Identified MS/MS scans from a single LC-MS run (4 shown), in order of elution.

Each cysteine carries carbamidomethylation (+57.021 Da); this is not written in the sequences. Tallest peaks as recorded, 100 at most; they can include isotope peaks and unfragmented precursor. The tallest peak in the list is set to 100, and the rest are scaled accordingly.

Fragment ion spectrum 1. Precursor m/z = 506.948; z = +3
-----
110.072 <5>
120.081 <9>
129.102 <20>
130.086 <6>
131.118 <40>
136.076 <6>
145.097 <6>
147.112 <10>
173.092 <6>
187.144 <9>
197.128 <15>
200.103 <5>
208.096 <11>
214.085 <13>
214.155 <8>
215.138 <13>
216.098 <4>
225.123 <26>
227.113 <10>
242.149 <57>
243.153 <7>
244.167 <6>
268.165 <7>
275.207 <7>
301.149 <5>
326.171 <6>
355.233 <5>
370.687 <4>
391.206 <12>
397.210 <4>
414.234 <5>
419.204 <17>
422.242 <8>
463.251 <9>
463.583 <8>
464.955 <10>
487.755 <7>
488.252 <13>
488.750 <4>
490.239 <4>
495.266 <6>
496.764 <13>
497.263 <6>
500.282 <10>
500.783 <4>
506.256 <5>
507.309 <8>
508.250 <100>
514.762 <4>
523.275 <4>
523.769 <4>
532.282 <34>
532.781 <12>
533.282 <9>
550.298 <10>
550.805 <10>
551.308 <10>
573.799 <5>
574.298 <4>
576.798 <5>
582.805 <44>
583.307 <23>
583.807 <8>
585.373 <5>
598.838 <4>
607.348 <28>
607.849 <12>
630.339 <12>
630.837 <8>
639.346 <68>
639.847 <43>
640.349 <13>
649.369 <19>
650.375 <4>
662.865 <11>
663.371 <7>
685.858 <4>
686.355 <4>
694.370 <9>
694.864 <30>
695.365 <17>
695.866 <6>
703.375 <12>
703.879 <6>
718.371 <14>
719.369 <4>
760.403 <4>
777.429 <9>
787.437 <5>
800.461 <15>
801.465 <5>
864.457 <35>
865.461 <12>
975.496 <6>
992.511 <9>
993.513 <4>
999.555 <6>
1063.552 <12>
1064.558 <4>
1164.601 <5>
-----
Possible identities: {"LQLTAQSQVQM[Oxidation]KK": "firm, 99%"}
Elemental formula: C64H115N19O21S; Explained intensity: 71%; Cleavages seen: 12 of 12
Matched peaks:
y11 2+: 639.346
b2: 242.149
y10 2+: 582.805
y11 2+ iso1: 639.847
y7: 864.457
y9 2+: 532.282
y12-NH3 2+: 694.864
y11-CH4SO 2+: 607.348
b2-NH3: 225.123
y10 2+ iso1: 583.307
y1-H2O: 129.102
y5: 649.369
y12-NH3 2+ iso1: 695.365
LT-H2O internal: 197.128
y7-CH4SO: 800.461
y8 2+: 496.764
LT internal: 215.138
y8-NH3 2+: 488.252
y11 2+ iso2: 640.349
y11-CH4SO 2+ iso1: 607.849
y7 iso1: 865.461
y9: 1063.552
y9 2+ iso1: 532.781
y12 2+: 703.375
y11-H2O 2+: 630.339
y9-CH4SO 2+: 500.282
y4: 550.298
y10-CH4SO 2+: 550.805
y1: 147.112
y10-CH4SO 2+ iso1: 551.308
y9 2+ iso2: 533.282
y6: 777.429
LT-CO internal: 187.144
y8: 992.511
y12-H2O 2+: 694.370
y3: 422.242
y10 2+ iso2: 583.807
y11-H2O 2+ iso1: 630.837
a2: 214.155
b2 iso1: 243.153
y2: 275.207
y8-H2O 2+: 487.755
TA-CO internal: 145.097
y8 2+ iso1: 497.263
y12-NH3 2+ iso2: 695.866
y8-NH3: 975.496
TA internal: 173.092
y12 2+ iso1: 703.879
y9-CH4SO: 999.555
y1-NH3: 130.086
TAQ internal: 301.149
y5-CH4SO: 585.373
y7-CH4SO iso1: 801.465
y10: 1164.601
AQ internal: 200.103
QLTA internal: 414.234
y10-H2O 2+: 573.799
b3: 355.233
QS internal: 216.098
y9-H2O 2+: 523.275
y10-H2O 2+ iso1: 574.298
y9 iso1: 1064.558
y8-NH3 2+ iso1: 488.750
y5 iso1: 650.375
y9-CH4SO 2+ iso1: 500.783
y9-NH3 2+: 523.769
y6-NH3: 760.403
y8 iso1: 993.513

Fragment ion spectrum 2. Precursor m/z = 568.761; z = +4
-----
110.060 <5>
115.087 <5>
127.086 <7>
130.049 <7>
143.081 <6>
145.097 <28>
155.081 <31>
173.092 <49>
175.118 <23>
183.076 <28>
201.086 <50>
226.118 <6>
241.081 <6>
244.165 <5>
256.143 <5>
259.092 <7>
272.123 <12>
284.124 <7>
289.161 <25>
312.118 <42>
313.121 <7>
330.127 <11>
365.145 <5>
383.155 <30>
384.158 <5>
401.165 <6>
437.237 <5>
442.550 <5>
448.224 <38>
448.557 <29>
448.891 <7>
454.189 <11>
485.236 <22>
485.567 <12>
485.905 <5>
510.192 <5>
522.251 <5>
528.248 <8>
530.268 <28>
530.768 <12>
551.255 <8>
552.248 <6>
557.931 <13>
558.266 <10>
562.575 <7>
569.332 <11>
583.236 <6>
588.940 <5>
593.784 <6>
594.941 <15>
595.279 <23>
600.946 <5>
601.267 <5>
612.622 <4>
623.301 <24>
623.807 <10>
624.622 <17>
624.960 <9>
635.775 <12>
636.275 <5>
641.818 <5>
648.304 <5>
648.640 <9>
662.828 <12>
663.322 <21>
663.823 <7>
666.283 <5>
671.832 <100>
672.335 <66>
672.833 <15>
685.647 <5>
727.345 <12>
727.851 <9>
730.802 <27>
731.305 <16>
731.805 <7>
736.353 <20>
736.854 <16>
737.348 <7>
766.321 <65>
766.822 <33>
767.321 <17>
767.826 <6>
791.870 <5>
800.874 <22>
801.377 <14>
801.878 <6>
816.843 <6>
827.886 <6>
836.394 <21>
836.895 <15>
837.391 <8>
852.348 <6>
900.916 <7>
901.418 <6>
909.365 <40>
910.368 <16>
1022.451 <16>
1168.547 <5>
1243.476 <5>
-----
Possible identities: {"EAEAAEAEEPWGEEAREGRR": "firm, 99%"}
Elemental formula: C93H142N30O37; Explained intensity: 61%; Cleavages seen: 12 of 19
Matched peaks:
y11 2+: 671.832
y11 2+ iso1: 672.335
b2: 201.086
a2: 173.092
b3-H2O: 312.118
y11 3+: 448.224
b4-H2O: 383.155
y11 3+ iso1: 448.557
y9 2+: 530.268
b2-H2O: 183.076
y10 2+: 623.301
y1: 175.118
y13 2+: 800.874
y14 2+: 836.394
y11-NH3 2+: 663.322
y12 2+: 736.353
y16 3+: 624.622
y12 2+ iso1: 736.854
y11 2+ iso2: 672.833
y14 2+ iso1: 836.895
y13 2+ iso1: 801.377
y14 3+: 557.931
y11-H2O 2+: 662.828
AEA internal: 272.123
y9 2+ iso1: 530.768
y12-H2O 2+: 727.345
b3: 330.127
b5-H2O: 454.189
y14 3+ iso1: 558.266
y10 2+ iso1: 623.807
y17 3+ iso1: 648.640
y12-H2O 2+ iso1: 727.851
y16 3+ iso1: 624.960
y14 2+ iso2: 837.391
y11 3+ iso2: 448.891
y15 2+: 900.916
b3-H2O iso1: 313.121
y11-NH3 2+ iso1: 663.823
EE internal: 259.092
AA internal: 143.081
b4: 401.165
y15 2+ iso1: 901.418
EE-H2O internal: 241.081
y13 2+ iso2: 801.878
b6-H2O: 583.236
y14-NH3 2+: 827.886
y17 3+: 648.304
y7 2+: 437.237
AA-CO internal: 115.087
y15 3+: 600.946
y13-H2O 2+: 791.870
b4-H2O iso1: 384.158

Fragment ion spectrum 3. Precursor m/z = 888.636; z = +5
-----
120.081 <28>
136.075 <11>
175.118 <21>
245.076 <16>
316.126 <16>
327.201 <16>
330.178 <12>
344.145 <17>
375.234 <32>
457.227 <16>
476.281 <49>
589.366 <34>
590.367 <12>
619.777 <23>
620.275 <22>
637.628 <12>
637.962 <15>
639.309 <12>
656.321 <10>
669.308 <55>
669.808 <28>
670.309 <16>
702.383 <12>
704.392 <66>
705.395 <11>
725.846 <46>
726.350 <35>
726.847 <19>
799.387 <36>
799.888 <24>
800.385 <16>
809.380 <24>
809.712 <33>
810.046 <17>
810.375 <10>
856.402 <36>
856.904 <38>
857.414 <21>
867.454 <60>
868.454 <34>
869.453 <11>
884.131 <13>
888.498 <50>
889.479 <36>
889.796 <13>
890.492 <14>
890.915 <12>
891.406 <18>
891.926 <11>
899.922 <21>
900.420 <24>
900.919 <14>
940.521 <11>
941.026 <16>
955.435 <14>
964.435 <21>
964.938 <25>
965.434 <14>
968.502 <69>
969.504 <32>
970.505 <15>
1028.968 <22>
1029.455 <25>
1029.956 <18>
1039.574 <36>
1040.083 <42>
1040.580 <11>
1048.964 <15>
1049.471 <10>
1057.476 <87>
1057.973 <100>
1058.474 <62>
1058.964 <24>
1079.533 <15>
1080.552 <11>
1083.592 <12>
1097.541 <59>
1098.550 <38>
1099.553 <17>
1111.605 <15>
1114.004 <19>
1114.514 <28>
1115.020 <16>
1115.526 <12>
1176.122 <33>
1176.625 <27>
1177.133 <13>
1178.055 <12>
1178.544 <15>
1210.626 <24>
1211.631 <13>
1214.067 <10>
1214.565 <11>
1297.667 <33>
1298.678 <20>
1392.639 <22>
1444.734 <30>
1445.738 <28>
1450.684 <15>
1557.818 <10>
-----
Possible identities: {"VADHIGSEHYEVLFNSEEGIQALDEVIFSLETYDITTVR": "firm, 99%"}
Elemental formula: C198H300N48O68; Explained intensity: 73%; Cleavages seen: 24 of 38
Matched peaks:
b19 2+ iso1: 1057.973
b19 2+: 1057.476
y8: 968.502
y6: 704.392
b19 2+ iso2: 1058.474
y7: 867.454
y9: 1097.541
b12 2+: 669.308
y4: 476.281
b13 2+: 725.846
b15 2+ iso1: 856.904
y9 iso1: 1098.550
b15 2+: 856.402
b14 2+: 799.387
b13 2+ iso1: 726.350
y7 iso1: 868.454
y5: 589.366
y11: 1297.667
y3: 375.234
y8 iso1: 969.504
y12: 1444.734
b20 2+ iso1: 1114.514
b12 2+ iso1: 669.808
y12 iso1: 1445.738
imm. F: 120.081
b17 2+ iso1: 964.938
b14 2+ iso1: 799.888
b16 2+ iso1: 900.420
b8: 809.380
y10: 1210.626
b11 2+: 619.777
b18 2+: 1028.968
b11 2+ iso1: 620.275
y1: 175.118
b16 2+: 899.922
b17 2+: 964.435
y11 iso1: 1298.678
b13 2+ iso2: 726.847
b20 2+: 1114.004
b16-NH3 2+: 891.406
DEV internal: 344.145
y9 iso2: 1099.553
b20 2+ iso2: 1115.020
b12 2+ iso2: 670.309
b14 2+ iso2: 800.385
LDEV internal: 457.227
DE internal: 245.076
y9-H2O: 1079.533
b19-NH3 2+: 1048.964
y8 iso2: 970.505
b13: 1450.684
b16 2+ iso2: 900.919
b17-H2O 2+: 955.435
b17 2+ iso2: 965.434
y10 iso1: 1211.631
b16-H2O 2+: 890.915
b20 2+ iso3: 1115.526
y5 iso1: 590.367
b21 2+: 1178.055
y7 iso2: 869.453
y6 iso1: 705.395
imm. Y: 136.075
b19-NH3 2+ iso1: 1049.471
y13: 1557.818

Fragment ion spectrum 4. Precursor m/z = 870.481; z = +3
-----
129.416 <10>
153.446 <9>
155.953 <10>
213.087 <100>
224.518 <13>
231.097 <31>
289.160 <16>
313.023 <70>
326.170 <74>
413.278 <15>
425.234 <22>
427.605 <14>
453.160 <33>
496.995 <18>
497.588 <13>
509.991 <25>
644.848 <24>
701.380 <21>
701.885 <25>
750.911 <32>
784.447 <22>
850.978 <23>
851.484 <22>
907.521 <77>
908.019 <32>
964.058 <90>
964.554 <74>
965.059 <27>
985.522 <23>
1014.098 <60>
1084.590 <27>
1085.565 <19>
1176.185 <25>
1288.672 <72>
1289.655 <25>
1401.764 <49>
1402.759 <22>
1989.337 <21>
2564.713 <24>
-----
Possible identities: {"EEPDLVLLSLVLGFVEHFLAVNR": "good, 90%"}
Elemental formula: C122H193N29O34; Explained intensity: 71%; Cleavages seen: 10 of 22
Matched peaks:
PD internal: 213.087
y17 2+: 964.058
y16 2+: 907.521
PDL internal: 326.170
y17 2+ iso1: 964.554
y11: 1288.672
y12: 1401.764
b4-H2O: 453.160
y16 2+ iso1: 908.019
y13 2+: 750.911
a2: 231.097
y17 2+ iso2: 965.059
y9: 1084.590
y21 2+: 1176.185
y12 2+ iso1: 701.885
y11 2+: 644.848
y8: 985.522
y15 2+: 850.978
y15 2+ iso1: 851.484
y12 iso1: 1402.759
y12 2+: 701.380
y2: 289.160
VLLS internal: 413.278

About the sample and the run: Species: Homo sapiens. Protease for the digest: trypsin. Frag. method: HCD.